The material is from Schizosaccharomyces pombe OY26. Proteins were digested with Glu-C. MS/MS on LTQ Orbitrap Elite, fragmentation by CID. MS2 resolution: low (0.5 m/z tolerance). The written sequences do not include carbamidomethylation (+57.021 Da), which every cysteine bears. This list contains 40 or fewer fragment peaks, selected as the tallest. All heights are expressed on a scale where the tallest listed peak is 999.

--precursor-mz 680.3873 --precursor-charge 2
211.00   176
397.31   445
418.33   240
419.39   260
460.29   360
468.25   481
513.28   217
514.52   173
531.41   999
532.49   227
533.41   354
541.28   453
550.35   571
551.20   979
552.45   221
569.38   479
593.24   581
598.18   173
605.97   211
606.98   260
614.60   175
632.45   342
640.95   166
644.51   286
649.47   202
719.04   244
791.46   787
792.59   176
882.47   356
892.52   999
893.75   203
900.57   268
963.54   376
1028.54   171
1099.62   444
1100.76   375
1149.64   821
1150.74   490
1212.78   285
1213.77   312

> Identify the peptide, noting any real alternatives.
PIWATIFAKALE (0.99)

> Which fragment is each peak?
211.00 is b2; 397.31 is b3; 460.29 is y4; 468.25 is b4; 513.28 is y5-H2O; 531.41 is y5; 532.49 is y5 13C; 550.35 is b10^2; 569.38 is b5; 606.98 is b11^2; 791.46 is y7; 792.59 is y7 13C; 882.47 is b8-H2O; 892.52 is y8; 900.57 is b8; 963.54 is y9; 1028.54 is b9; 1099.62 is b10; 1100.76 is b10 13C; 1149.64 is y10; 1150.74 is y10 13C; 1212.78 is b11

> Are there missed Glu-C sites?
Count: 0.

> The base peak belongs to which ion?
At m/z 531.41 the ion is y5, which denotes the last 5 residues (AKALE), charge 1+.